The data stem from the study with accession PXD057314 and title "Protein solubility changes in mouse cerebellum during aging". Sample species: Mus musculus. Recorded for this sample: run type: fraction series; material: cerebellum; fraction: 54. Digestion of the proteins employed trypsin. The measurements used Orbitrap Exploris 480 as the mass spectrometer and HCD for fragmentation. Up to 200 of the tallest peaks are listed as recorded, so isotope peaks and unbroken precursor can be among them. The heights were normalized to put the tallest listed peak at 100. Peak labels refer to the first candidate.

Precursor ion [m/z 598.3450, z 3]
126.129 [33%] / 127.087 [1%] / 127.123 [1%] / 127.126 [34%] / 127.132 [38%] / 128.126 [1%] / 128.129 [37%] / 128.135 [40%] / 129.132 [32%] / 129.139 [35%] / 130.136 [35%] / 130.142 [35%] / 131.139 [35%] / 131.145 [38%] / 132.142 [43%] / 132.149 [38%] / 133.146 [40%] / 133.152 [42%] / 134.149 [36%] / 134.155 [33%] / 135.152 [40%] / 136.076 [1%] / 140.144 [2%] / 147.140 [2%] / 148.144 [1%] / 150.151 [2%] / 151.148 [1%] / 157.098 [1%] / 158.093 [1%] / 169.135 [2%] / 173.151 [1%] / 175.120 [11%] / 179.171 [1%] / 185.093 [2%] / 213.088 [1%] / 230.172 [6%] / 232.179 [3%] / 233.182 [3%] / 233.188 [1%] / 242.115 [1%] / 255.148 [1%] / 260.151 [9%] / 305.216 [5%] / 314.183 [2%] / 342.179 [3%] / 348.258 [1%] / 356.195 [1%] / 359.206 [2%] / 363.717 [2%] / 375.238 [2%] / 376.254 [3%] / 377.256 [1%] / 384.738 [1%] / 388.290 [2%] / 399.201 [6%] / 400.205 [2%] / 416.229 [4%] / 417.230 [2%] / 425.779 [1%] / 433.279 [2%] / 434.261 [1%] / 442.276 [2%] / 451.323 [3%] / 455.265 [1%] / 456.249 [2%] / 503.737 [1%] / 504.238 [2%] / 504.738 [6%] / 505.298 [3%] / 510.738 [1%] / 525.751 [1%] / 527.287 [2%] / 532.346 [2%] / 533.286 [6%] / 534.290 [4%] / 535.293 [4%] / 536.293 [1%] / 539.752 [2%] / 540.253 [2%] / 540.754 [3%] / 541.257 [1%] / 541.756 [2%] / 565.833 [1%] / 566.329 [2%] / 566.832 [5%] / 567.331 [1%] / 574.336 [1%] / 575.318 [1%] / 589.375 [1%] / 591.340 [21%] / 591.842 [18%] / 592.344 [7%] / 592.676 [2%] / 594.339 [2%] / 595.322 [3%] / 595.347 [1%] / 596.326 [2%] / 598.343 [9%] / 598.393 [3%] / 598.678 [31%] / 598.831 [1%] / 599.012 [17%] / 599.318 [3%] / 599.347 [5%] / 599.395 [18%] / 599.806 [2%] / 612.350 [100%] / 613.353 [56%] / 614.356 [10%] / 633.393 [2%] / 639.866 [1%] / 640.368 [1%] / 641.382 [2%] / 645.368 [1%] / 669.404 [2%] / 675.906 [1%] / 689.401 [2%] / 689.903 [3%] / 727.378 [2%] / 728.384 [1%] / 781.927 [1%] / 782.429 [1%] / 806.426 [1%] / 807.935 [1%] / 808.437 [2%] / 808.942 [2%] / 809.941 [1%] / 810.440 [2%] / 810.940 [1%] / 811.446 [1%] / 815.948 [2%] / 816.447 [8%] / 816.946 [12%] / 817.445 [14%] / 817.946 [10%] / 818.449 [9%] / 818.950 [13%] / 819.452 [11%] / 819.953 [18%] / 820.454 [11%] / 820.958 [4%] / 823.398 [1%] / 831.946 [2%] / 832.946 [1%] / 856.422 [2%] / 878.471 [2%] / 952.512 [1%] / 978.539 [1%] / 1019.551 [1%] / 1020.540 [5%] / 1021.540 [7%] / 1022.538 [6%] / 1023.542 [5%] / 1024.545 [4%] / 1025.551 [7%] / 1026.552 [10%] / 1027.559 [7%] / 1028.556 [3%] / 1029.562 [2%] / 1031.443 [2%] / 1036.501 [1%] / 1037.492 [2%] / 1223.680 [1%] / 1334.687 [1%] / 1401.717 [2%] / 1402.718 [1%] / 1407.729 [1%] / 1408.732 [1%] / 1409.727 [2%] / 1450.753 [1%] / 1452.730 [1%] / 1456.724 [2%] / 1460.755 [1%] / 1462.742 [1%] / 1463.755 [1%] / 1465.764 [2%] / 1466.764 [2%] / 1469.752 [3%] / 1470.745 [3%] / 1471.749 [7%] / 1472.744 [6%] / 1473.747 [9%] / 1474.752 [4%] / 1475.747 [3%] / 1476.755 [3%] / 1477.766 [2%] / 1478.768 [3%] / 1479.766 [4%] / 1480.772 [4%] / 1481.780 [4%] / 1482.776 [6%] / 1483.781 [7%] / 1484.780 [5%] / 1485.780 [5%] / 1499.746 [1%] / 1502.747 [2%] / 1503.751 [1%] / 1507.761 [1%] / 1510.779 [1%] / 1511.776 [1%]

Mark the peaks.
126.13 reporter, 127.12 reporter, 127.13 reporter, 127.13 reporter, 128.13 reporter, 128.13 reporter, 128.14 reporter, 129.13 reporter, 129.14 reporter, 130.14 reporter, 130.14 reporter, 131.14 reporter, 131.15 reporter, 132.14 reporter, 132.15 reporter, 133.15 reporter, 133.15 reporter, 134.15 reporter, 134.16 reporter, 135.15 reporter, 158.09 y1-NH3, 175.12 y1, 242.12 int. GPS, 305.22 whole tag, 342.18 y3-NH3, 348.26 a1, 359.21 y3, 376.25 b1, 377.26 b1+i, 399.20 y4-NH3, 400.21 y4-NH3+i, 416.23 y4, 417.23 y4+i, 505.30 b2, 591.34 b5^2, 591.84 b5^2+i, 592.34 b5^2+2i, 594.34 y6-H2O, 595.32 y6-NH3, 595.35 y6-H2O+i, 596.33 y6-NH3+i, 598.34 precursor^3, 612.35 y6, 613.35 y6+i, 614.36 y6+2i, 639.87 b6^2, 640.37 b6^2+i, 689.40 b7^2, 689.90 b7^2+i, 727.38 y7, 728.38 y7+i, 806.43 int. EK[TMTpro]ED, 856.42 y8

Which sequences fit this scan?
[TMTpro]-AEK[TMTpro]EDPVGPSR
Confidence: high, 99%